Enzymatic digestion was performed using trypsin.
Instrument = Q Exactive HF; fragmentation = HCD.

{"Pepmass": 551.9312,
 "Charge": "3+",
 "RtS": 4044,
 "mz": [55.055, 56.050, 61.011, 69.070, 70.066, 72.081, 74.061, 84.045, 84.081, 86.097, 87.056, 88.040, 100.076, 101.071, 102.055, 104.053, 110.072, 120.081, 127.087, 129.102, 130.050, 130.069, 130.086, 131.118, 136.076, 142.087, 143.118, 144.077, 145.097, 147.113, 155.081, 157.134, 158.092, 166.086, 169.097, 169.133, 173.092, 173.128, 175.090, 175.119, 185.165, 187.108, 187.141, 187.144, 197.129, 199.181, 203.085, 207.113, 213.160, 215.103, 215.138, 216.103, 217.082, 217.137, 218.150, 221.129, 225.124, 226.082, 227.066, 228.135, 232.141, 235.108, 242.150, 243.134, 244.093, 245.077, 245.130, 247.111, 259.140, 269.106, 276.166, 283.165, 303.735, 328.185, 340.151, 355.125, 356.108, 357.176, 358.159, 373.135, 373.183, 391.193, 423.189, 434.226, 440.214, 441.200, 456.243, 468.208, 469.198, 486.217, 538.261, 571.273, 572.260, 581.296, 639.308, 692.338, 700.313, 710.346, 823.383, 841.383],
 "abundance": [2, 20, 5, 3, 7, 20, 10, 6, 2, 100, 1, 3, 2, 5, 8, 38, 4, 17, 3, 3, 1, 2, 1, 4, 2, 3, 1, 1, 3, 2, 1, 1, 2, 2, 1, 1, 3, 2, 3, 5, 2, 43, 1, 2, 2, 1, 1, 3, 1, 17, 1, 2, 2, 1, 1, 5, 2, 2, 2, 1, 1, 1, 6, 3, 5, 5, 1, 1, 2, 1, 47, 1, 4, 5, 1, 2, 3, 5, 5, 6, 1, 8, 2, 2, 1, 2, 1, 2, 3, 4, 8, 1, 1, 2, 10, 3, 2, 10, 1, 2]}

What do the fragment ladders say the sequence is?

At charge 3+, a precursor m/z of 551.9312 gives a neutral mass of 1652.772 Da.

y series read C-terminus first; origin at water plus a proton (19.018):
y1 175.119: +156.101 = R
y2 276.166: +101.047 = T
y3 391.193: +115.027 = D
y4 538.261: +147.068 = F
y5 639.308: +101.047 = T
y6 710.346: +71.038 = A
y7 841.383: +131.037 = M
From the last y ion up to MH+: 812.40 = a stretch that the mass alone does not identify

b-ion ladder, read starting at the N-terminus, from a single proton (1.007):
b2 215.103: +214.096 = perhaps D + V (order unknown)
b3 328.185: +113.082 = L/I
b4 456.243: +128.058 = Q
b5 571.273: +115.030 = D
b6 700.313: +129.040 = E

Across the two ladders, b 700.313 to the complement of y 841.383: 113.09 = L/I

Combined: [214.096]LQDELMATFDTR. These steps give only the mass of each gap. L = Leu or Ile.

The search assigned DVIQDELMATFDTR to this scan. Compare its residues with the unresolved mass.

214.096 = DV (calculated 214.095)
Calculated mass 1652.772 Da; observed 1652.772 Da.

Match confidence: secure, 99%
Marked peaks:
m/z 72.081: Imm-V
m/z 74.061: Imm-T
m/z 84.045: Imm-E-H2O
m/z 86.097: Imm-L/I
m/z 88.040: a1
m/z 101.071: Imm-Q
m/z 102.055: Imm-E
m/z 104.053: Imm-M
m/z 120.081: Imm-F
m/z 145.097: AT-CO internal
m/z 155.081: AT-H2O internal
m/z 158.092: y1-NH3
m/z 173.092: AT internal
m/z 175.090: MA-CO internal
m/z 175.119: y1
m/z 185.165: VI-CO internal
m/z 187.108: a2
m/z 203.085: MA internal
m/z 213.160: VI internal
m/z 215.103: b2
m/z 215.138: EL-CO internal
m/z 217.082: DT internal
m/z 217.137: LM-CO internal
m/z 225.124: EL-H2O internal
m/z 227.066: DE-H2O internal
m/z 242.150: IQ internal
m/z 243.134: EL internal
m/z 244.093: QD internal
m/z 245.077: DE internal
m/z 245.130: LM internal
m/z 259.140: y2-NH3
m/z 276.166: y2
m/z 328.185: b3
m/z 340.151: DEL-H2O internal
m/z 355.125: QDE-H2O internal
m/z 357.176: IQD internal
m/z 358.159: DEL internal
m/z 373.135: QDE internal
m/z 373.183: y3-H2O
m/z 391.193: y3
m/z 456.243: b4
m/z 486.217: IQDE internal
m/z 538.261: y4
m/z 571.273: b5
m/z 639.308: y5
m/z 692.338: y6-H2O
m/z 700.313: b6
m/z 710.346: y6
m/z 823.383: y7-H2O
m/z 841.383: y7